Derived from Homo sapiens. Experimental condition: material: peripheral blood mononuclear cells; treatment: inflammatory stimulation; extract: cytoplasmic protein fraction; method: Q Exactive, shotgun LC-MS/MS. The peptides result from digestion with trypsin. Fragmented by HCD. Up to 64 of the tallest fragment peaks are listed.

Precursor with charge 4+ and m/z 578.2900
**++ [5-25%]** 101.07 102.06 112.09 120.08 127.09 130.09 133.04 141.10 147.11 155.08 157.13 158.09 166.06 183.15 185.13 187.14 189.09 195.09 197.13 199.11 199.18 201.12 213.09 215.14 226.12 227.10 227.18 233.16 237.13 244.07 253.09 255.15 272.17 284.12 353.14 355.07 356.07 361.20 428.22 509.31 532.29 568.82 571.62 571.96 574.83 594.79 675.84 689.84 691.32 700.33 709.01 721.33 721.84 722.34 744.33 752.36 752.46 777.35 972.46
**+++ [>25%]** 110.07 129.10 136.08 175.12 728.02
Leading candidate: KGPEADSEWRRGPPEKEWR - 90%
Theoretical neutral mass: 2309.1301 Da; Share of listed intensity explained: 18%; From protein: Eukaryotic translation initiation factor 3 subunit A (EIF3A, Q14152); Position in protein: 901-919; Species: Homo sapiens; Precursor neutral mass: 2309.131 Da
Annotated peaks:
- 175.12: y1
- 728.02: y18^3
- 102.06: imm. E
- 361.20: y2
- 571.96: y13^3 M+1
- 571.62: y13^3
- 709.01: y17^3
- 112.09: imm. R-17
- 158.09: y1-17